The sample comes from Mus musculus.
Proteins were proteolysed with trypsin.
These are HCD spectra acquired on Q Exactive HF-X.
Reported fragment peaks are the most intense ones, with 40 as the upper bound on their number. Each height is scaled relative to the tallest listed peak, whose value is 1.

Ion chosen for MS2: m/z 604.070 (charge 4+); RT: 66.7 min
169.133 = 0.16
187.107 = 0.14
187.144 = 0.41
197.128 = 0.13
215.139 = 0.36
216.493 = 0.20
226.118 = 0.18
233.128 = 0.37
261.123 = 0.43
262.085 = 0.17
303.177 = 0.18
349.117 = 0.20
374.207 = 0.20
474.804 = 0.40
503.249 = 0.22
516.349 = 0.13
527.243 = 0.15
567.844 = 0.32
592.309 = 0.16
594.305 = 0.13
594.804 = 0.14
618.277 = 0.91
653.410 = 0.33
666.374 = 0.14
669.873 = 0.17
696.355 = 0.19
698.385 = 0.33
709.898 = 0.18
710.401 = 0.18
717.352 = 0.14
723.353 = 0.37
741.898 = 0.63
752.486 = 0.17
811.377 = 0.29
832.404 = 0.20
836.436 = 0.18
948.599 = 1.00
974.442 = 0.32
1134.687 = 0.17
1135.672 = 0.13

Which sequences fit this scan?
LTPYLEDVSGGM(+15.99)WPVVHIQKK - almost certain

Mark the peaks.
948.599 is y8 | 618.277 is int(PYLED) | 741.898 is y13 2+ | 261.123 is int(PY) | 187.144 is a2 | 474.804 is y8 2+ | 233.128 is int(PY-CO) | 215.139 is b2 | 698.385 is y12 2+ | 653.410 is y5 | 567.844 is y9 2+ | 503.249 is int(PYLE) | 832.404 is b7 | 349.117 is int(SGGM(+15.99)) | 374.207 is int(PYL) | 710.401 is y13-CH4SO 2+ 13C | 709.898 is y13-CH4SO 2+ | 669.873 is y11 2+ | 262.085 is int(GGM(+15.99)) | 752.486 is y6 | 1134.687 is y9 | 187.107 is int(VS) | 197.128 is b2-H2O | 516.349 is y4

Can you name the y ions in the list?
y4, y5, y6, y8, y9, y11, y12 and y13.